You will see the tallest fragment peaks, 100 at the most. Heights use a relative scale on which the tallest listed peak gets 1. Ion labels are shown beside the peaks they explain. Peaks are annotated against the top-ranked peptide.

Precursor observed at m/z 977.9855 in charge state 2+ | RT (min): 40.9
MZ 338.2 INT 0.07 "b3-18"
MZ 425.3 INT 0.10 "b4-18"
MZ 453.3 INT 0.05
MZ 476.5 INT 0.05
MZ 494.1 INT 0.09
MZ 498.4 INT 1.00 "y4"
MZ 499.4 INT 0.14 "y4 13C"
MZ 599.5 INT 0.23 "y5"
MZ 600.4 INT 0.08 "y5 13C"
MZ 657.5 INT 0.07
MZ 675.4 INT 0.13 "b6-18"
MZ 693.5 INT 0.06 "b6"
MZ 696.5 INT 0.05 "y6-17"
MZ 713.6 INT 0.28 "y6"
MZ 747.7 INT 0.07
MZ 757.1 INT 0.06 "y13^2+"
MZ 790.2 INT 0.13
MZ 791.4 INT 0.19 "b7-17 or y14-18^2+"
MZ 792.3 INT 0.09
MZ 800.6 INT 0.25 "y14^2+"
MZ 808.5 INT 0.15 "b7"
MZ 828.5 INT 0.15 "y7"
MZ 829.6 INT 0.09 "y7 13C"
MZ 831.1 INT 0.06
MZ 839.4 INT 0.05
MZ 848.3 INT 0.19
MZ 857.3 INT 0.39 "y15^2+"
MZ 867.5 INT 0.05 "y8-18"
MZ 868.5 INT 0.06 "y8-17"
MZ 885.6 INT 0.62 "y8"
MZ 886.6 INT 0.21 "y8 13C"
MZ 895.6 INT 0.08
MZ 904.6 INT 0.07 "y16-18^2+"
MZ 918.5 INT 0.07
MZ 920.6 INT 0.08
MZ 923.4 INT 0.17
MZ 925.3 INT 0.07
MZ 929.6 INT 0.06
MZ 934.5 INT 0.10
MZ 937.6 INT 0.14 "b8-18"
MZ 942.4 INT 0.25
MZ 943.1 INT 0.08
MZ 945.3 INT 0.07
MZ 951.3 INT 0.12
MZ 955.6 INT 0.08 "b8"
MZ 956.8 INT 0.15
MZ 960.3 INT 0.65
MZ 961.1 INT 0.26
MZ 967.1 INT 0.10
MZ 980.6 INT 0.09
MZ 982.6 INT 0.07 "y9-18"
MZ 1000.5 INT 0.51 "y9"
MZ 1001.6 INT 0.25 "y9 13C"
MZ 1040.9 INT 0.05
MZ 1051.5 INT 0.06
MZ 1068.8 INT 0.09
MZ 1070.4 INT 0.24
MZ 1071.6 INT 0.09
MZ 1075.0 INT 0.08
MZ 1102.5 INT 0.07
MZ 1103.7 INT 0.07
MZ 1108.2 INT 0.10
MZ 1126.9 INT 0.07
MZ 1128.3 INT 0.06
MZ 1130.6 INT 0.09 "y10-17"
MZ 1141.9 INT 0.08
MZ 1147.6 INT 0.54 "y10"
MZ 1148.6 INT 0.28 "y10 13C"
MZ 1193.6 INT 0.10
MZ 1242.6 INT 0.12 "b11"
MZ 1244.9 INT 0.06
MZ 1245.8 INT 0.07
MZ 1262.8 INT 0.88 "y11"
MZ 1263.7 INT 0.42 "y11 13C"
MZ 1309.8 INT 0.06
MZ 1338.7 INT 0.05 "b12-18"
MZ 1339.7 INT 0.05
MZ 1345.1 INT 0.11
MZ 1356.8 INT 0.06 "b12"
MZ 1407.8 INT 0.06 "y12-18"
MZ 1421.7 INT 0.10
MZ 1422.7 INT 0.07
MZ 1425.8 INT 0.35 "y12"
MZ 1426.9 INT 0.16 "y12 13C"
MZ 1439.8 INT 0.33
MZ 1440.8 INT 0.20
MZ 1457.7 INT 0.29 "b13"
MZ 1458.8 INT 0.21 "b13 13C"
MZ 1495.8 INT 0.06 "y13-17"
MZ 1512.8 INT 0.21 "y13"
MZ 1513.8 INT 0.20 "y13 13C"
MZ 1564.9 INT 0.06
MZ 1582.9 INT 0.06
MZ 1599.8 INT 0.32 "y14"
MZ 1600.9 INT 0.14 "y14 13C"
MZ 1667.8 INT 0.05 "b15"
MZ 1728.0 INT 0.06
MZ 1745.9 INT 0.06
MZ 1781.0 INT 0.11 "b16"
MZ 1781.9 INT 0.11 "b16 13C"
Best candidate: ELLSSYDFDGDNTPIIR
Estimated probability: 0.99
Not ruled out: none in contention
Modifications: none
Molecular formula: C86H131N21O31
Precursor mass error: +12.5 ppm
Share of listed intensity explained: 64%
Protein: Elongation factor Tu (tuf, Q4A9G1)
Residues: 163-179
Organism: Mesomycoplasma hyopneumoniae
Residues whose order the peaks leave open: E1-L2, P14-I15

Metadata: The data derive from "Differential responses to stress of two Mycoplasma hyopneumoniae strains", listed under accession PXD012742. The study covers Mesomycoplasma hyopneumoniae J and Mesomycoplasma hyopneumoniae 7448. Conditions of this sample: strain: 7448; treatment: control (no stress). Protease: trypsin. Measured on LTQ Orbitrap Elite (CID). Fragment m/z values are accurate only to about 0.5.